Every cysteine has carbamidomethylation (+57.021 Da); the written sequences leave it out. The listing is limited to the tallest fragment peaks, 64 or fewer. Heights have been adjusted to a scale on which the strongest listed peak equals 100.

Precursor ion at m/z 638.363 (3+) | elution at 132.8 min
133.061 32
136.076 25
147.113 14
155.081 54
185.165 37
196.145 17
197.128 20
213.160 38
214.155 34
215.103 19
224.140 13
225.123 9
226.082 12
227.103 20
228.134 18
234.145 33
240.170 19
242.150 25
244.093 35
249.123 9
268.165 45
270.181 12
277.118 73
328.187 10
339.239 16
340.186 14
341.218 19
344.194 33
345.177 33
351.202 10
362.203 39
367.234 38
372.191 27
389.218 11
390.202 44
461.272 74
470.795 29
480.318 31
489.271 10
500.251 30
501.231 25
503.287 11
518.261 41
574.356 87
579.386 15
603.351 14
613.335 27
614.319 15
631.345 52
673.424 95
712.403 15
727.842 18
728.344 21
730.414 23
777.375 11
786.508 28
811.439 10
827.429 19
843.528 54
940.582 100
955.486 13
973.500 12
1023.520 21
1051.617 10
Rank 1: QIFELVDQPGLVLVQSK, 0.99
PTMs: none
Bonds covered: 14 of 16
Protein match: PurE domain-containing protein (paics, A0A8C4F1X2)
Protein positions: 620-636
Residues whose order the peaks leave open: Q1-I2, D7-Q8
Fragment matches:
133.061 32 n/a
136.076 25 n/a
147.113 14 y1+
155.081 54 int(PG)
185.165 37 int(LV-CO)
196.145 17 n/a
197.128 20 n/a
213.160 38 int(LV)
214.155 34 a2+
215.103 19 int(VD)
224.140 13 b2-H2O+
225.123 9 b2-NH3+
226.082 12 n/a
227.103 20 n/a
228.134 18 int(VQ)
234.145 33 y2+
240.170 19 n/a
242.150 25 b2+
244.093 35 int(DQ)
249.123 9 int(FE-CO)
268.165 45 int(PGL)
270.181 12 int(GLV)
277.118 73 int(FE)
328.187 10 int(LVD)
339.239 16 n/a
340.186 14 n/a
341.218 19 int(LVQ)
344.194 33 y3-H2O+
345.177 33 y3-NH3+
351.202 10 n/a
362.203 39 y3+
367.234 38 int(PGLV)
372.191 27 b3-NH3+
389.218 11 b3+
390.202 44 int(IFE)
461.272 74 y4+
470.795 29 y9++
480.318 31 int(PGLVL)
489.271 10 int(FELV)
500.251 30 b4-H2O+
501.231 25 b4-NH3+
503.287 11 int(IFEL)
518.261 41 b4+
574.356 87 y5+
579.386 15 int(PGLVLV)
603.351 14 a5+
613.335 27 b5-H2O+
614.319 15 b5-NH3+
631.345 52 b5+
673.424 95 y6+
712.403 15 b6-H2O+
727.842 18 n/a
728.344 21 n/a
730.414 23 b6+
777.375 11 n/a
786.508 28 y7+
811.439 10 n/a
827.429 19 b7-H2O+
843.528 54 y8+
940.582 100 y9+
955.486 13 b8-H2O+
973.500 12 b8+
1023.520 21 n/a
1051.617 10 y10-NH3+

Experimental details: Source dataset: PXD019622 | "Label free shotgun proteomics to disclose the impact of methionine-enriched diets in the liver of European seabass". Origin (species): Dicentrarchus labrax. Conditions of this sample: material: liver; time: 85 days of feeding. Protease: trypsin. The mass spectrometer used for acquisition was Q Exactive.